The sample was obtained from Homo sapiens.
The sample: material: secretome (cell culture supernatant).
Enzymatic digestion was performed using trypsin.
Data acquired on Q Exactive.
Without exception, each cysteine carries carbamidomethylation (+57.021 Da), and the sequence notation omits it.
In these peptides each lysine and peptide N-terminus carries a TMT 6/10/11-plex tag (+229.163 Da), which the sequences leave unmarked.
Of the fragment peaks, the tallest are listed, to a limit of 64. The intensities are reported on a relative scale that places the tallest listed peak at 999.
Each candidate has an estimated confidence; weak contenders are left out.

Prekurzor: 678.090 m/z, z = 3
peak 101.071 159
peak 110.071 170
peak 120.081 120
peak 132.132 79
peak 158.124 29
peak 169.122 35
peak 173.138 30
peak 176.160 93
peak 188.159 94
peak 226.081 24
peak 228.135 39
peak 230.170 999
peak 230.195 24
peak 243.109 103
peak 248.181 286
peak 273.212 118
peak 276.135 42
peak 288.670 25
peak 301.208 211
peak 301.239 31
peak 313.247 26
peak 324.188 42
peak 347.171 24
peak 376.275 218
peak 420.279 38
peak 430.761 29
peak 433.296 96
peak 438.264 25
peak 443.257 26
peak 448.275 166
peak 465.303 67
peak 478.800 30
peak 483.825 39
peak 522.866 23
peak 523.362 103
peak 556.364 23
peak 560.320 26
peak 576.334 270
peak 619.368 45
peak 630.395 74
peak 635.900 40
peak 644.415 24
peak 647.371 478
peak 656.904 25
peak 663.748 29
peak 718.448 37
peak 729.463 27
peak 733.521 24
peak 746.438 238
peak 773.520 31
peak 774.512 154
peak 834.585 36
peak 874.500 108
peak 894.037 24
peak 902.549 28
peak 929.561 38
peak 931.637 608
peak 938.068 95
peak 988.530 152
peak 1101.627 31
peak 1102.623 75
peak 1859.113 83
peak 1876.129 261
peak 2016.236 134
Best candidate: AFQAVQNLPTKK
Assignment confidence: very strong
Competing matches: n/a
Share of listed intensity explained: 62%; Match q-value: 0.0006; Stretches of unproven order: none
Annotation:
101.071 imm Q
120.081 imm F
228.135 internal VQ
230.170 tag ion
243.109 internal QN
273.212 a1
276.135 internal FQ
301.208 b1
347.171 internal FQA
376.275 y1
420.279 a2
448.275 b2
522.866 y5^2+
556.364 internal PTK
576.334 b3
647.371 b4
718.448 a5
733.521 y2
746.438 b5
834.585 y3
874.500 b6
931.637 y4
988.530 b7
1101.627 b8